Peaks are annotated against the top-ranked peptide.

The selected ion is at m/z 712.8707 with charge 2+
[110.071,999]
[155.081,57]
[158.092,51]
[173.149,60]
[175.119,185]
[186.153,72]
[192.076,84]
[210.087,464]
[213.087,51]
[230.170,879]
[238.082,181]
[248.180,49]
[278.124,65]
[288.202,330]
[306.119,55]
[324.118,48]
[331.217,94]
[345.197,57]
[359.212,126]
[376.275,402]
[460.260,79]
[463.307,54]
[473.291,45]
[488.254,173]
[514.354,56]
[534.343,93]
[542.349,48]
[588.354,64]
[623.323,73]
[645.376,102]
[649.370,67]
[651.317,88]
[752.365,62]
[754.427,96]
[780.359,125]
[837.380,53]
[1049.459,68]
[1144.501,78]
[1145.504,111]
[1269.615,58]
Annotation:
* 376.275 = y1
* 588.354 = y3
* 645.376 = y4
* 359.212 = b1
* 488.254 = b2
* 651.317 = b3
* 780.359 = b4
* 837.380 = b5
* 1049.459 = b7
* 473.291 = y2-H2O
* 331.217 = a1
* 460.260 = a2
* 623.323 = a3
* 752.365 = a4
* 230.170 = cleaved tag
Best candidate: (+229.16)-EEYEGPN(+0.98)K(+229.16)
Conf.: 0.98
Mods: a TMT 6/10/11-plex tag on the N-terminus, deamidation on N7 and a TMT 6/10/11-plex tag on K8
Molecular formula: C57[13C]8H99N11[15N]2O22
Mass error: +2.2 ppm
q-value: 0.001
Protein: Splicing factor, proline- and glutamine-rich (SFPQ, P23246)
Residues: 696-703
Observed mass: 1423.727 Da
Residues whose order the peaks leave open: P6-N7

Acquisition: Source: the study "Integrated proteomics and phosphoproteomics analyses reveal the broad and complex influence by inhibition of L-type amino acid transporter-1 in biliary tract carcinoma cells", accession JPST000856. The biological source of the sample is Homo sapiens. Sample conditions: strain: KKU-055; material: biliary tract cancer cells; extract: whole proteome. Proteolysis: trypsin. Measured on Q Exactive.